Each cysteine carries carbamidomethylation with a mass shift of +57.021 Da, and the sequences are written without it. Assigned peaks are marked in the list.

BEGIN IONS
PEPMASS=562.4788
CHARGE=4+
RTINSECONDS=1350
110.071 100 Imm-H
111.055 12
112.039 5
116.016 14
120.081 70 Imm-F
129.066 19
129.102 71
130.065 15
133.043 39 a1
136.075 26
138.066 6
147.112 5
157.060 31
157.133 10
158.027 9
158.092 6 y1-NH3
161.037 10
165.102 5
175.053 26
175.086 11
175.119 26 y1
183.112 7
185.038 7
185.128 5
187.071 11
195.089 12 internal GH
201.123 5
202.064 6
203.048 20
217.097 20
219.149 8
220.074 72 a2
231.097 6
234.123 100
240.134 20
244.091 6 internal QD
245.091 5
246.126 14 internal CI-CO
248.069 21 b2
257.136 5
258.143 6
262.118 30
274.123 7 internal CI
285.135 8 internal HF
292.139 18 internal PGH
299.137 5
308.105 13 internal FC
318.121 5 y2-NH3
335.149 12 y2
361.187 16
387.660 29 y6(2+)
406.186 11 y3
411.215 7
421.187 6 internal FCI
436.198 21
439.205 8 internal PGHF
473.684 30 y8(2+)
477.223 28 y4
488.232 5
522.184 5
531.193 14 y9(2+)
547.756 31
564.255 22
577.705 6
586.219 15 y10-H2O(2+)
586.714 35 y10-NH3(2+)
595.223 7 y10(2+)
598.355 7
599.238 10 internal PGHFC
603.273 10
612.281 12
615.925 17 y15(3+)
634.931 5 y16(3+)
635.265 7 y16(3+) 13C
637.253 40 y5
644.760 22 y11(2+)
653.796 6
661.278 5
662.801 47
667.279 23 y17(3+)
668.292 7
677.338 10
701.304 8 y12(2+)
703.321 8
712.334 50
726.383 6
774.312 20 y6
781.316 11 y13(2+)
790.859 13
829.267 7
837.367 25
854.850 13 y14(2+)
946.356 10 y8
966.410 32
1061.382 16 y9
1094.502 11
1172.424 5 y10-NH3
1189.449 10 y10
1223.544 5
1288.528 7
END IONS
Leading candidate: CSPGHFCIVQDGDHCAACR
Conf.: 99%
Close rivals: none
Formula: C89H135N31O30S4
Calculated mass: 2245.8874 Da
Backbone bonds with an ion: 16 of 18
Protein: Tumor necrosis factor receptor superfamily member 14 (TNFRSF14, Q92956)
Location: 121-139
Species: Homo sapiens
Measured neutral mass: 2245.886 Da
Residues whose order the peaks leave open: C1-S2, G12-D13

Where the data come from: Organism of origin: Homo sapiens. Experimental condition: material: urine; clinical group: healthy; extract: protein fraction (ultrafiltration retentate, digested); fraction: fraction 7-9; method: LC-MS/MS, Q Exactive. The fragmentation method was HCD.